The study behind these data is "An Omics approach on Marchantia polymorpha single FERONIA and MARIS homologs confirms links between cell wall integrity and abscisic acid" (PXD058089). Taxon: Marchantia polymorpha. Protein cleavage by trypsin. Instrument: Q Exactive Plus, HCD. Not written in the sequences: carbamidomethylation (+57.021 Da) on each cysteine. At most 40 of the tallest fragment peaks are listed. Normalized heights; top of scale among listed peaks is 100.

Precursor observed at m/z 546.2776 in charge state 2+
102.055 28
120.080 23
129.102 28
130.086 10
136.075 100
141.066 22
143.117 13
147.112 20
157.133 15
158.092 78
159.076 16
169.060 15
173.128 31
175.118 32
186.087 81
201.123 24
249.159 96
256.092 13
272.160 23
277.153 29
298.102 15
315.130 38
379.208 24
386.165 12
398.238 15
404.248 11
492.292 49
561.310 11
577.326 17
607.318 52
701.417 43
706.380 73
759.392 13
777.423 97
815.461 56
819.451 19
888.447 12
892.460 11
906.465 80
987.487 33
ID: NAEAVDLGFR (confidence 0.99)
Chemical formula: C47H74N14O16; Calculated monoisotopic mass: 1090.5407 Da; Precursor error: -0.1 ppm; Intensity explained: 51%; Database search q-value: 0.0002; Source protein: GST N-terminal domain-containing protein (AXG93_154s1230, A0A176VI85); Location: 416-425; Observed mass: 1090.541 Da; Stretches of unproven order: N1-A2, G8-F9
Labelled peaks:
Imm-E: 102.055
Imm-F: 120.080
a2: 158.092
b2-NH3: 169.060
y1: 175.118
b2: 186.087
b3-NH3: 298.102
b3: 315.130
y3: 379.208
b4: 386.165
y4: 492.292
y5: 607.318
y6: 706.380
y7: 777.423
y8-H2O: 888.447
y8: 906.465